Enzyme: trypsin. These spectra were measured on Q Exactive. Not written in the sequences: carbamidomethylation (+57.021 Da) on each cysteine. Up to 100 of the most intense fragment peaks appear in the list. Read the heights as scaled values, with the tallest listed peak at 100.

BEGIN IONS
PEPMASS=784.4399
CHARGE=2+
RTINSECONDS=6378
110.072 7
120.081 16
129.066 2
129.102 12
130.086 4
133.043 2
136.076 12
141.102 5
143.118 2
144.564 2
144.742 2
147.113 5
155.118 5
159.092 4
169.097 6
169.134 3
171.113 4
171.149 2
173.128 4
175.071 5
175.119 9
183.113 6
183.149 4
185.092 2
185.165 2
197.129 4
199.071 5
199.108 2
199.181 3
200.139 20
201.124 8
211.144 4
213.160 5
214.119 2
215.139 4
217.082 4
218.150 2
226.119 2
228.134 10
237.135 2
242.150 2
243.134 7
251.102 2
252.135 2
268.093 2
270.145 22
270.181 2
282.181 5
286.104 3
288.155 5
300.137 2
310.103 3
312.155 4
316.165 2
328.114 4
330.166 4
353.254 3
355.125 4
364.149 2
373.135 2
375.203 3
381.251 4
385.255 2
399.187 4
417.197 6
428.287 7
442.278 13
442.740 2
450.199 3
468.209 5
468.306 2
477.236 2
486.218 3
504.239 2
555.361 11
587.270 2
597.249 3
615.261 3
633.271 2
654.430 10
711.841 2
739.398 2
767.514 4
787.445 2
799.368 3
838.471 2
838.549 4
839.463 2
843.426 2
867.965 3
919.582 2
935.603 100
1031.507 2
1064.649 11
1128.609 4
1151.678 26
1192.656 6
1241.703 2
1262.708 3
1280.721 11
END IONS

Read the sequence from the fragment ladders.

The precursor sits at m/z 784.4399 with charge 2+, so the neutral mass is 1566.865 Da.

From a start of water plus a proton (19.018), the y ions read from the C-terminal end:
y1 175.119: +156.101 = R
y3 385.255: +210.136 = a gap that fits L/I + P (order open)
y4 442.278: +57.023 = G
y5 555.361: +113.083 = L/I
y6 654.430: +99.069 = V
y7 767.514: +113.084 = L/I
y8 838.549: +71.035 = A
y9 935.603: +97.054 = P
y10 1064.649: +129.046 = E
y11 1151.678: +87.029 = S
y12 1280.721: +129.043 = E
The whole peptide (MH+) lies 287.15 above the last y ion, matching a gap that fits M + R (order open)

Stepping through the b ions from the N-terminus, beginning from a proton (1.007):
b2 175.071: +174.064 = possibly S + S
b3 288.155: +113.084 = L/I
b4 417.197: +129.042 = E
b6 633.271: +216.074 = a gap that fits D + T, or E + S (order open)

Together the steps give [gap 174.064]LESEPALVLG[gap 210.136]R, with each open stretch written as its mass. L = Leu or Ile.

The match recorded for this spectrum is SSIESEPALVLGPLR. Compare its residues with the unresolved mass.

174.064: SS, 174.064 by calculation
210.136: PL, 210.137 by calculation
The whole peptide comes to 1566.862 Da, against 1566.865 measured.

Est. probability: 99%
Assigned peaks:
  175.12 y1
  385.26 y3
  442.28 y4
  555.36 y5
  654.43 y6
  767.51 y7
  838.55 y8
  935.60 y9
  468.31 y9++
  1064.65 y10
  1151.68 y11
  1280.72 y12
  175.07 b2
  288.16 b3
  417.20 b4
  633.27 b6
  1262.71 y12-H2O
  270.15 b3-H2O
  399.19 b4-H2O
  486.22 b5-H2O
  615.26 b6-H2O
  141.10 int(PA-CO)
  143.12 int(LG-CO)
  169.10 int(PA)
  171.11 int(LG)
  173.13 int(SI-CO)
  183.11 int(SI-H2O)
  183.15 int(PL-CO)
  185.17 int(LV-CO)
  199.07 int(ES-H2O)
  201.12 int(SI)
  211.14 int(PL)
  213.16 int(LV)
  215.14 int(IE-CO)
  217.08 int(ES)
  243.13 int(IE)
  270.18 int(VLG)
  282.18 int(PAL)
  312.16 int(SIE-H2O)
  330.17 int(SIE)
  381.25 int(PALV)